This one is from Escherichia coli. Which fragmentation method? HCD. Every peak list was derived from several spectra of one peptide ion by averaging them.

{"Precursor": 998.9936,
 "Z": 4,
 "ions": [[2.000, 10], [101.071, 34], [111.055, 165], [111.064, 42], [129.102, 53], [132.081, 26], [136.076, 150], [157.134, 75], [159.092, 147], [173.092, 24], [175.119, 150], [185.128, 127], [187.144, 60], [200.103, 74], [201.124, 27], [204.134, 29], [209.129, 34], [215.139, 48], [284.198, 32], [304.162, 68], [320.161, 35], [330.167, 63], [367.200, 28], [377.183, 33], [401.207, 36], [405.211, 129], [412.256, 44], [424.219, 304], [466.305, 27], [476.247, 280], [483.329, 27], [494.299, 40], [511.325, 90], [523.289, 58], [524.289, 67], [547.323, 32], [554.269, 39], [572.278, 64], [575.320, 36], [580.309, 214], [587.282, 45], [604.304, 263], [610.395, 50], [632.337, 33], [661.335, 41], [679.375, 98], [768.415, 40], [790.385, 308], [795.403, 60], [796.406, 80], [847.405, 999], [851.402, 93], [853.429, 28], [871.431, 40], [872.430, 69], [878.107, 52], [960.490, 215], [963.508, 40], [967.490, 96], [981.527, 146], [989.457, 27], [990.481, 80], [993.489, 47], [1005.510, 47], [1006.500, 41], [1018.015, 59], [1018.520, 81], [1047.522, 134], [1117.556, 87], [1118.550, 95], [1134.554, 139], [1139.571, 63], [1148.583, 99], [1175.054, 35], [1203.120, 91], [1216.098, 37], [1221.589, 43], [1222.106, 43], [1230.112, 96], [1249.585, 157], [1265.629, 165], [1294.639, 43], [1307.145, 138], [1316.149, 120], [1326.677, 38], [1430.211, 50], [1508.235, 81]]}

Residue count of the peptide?
Residue count: 36.

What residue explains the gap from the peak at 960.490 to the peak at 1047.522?
The gap comes to 87.032. The residue that fits is serine (S), residue mass 87.032.

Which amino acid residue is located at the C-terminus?
Arginine, written R.

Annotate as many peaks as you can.
175.119 = y1 | 304.162 = y2 | 405.211 = y3 | 476.247 = y4 | 604.304 = y5 | 790.385 = y6 | 847.405 = y7 | 960.490 = y8 | 1047.522 = y9 | 1134.554 = y10 | 1249.585 = y11 | 185.128 = b2 | 284.198 = b3 | 511.325 = b5 | 610.395 = b6 | 1326.677 = b12 | 1005.510 = b18^2 | 1148.583 = b21^2 | 1230.112 = b22^2 | 1265.629 = b23^2 | 1316.149 = b24^2 | 1430.211 = b26^2 | 587.282 = y5-17 | 1118.550 = y20-17^2 | 494.299 = b5-17 | 524.289 = b10-17^2 | 1139.571 = b21-18^2 | 1221.589 = b22-17^2 | 1307.145 = b24-18^2 | 1508.235 = b28-18^2 | 157.134 = a2 | 483.329 = a5 | 173.092 = internal-AT | 187.144 = internal-TL-28 | 200.103 = internal-QA | 201.124 = internal-SL | 215.139 = internal-TL | 330.167 = internal-TLD | 401.207 = internal-ATLD | 101.071 = imm(Q) | 136.076 = imm(Y) | 159.092 = imm(W) | 1222.106 = b22-17^2 13C

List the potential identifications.
LAVNLVGPHYFDGDNQLRQGTYATLDSSLGWQATER, 0.99

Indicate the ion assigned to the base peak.
You are looking at y7 at m/z 847.405, which corresponds to the last 7 residues (GWQATER), charge 1+.